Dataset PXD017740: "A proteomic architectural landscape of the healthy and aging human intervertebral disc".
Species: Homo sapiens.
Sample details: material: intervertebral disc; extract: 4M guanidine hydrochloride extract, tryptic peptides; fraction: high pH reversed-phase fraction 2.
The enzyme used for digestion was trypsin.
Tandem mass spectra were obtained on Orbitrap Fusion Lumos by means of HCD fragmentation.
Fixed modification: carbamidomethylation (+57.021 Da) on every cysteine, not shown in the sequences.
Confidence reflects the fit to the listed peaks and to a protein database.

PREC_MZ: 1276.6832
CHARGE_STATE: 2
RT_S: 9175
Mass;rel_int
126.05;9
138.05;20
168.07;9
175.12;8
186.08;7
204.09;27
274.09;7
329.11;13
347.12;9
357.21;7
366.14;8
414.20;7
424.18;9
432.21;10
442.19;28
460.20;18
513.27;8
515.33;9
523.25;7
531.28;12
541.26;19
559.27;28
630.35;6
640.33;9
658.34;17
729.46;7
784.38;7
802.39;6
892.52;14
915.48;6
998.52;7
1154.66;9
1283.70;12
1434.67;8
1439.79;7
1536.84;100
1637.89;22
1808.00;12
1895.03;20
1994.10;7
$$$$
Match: DSGSIVVSGLTPGVEYVYTIQVLR - confident
Modifications: none | Theoretical neutral mass: 2551.3534 Da | Mass error: -0.6 ppm | Explained intensity: 78% | Backbone bonds with an ion: 15 of 23 | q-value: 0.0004 | Species: Homo sapiens | Observed mass: 2551.352 Da | Specificity: one end was not made by the enzyme | Residues whose order the peaks leave open: D1-S4, G13-V14, Y16-V17, T19-I20, Q21-L23
Assignments:
y1	175.12
b4-H2O	329.11
b4	347.12
internal GSIV	357.21
a5	432.21
b5-H2O	442.19
b5	460.20
y4	515.33
a6	531.28
b6-H2O	541.26
b6	559.27
a7	630.35
b7-H2O	640.33
b7	658.34
y6	729.46
b9-H2O	784.38
b9	802.39
y7	892.52
b10	915.48
b11-H2O	998.52
y9	1154.66
y10	1283.70
y12	1439.79
y13	1536.84
y14	1637.89
y16	1808.00
y17	1895.03
y18	1994.10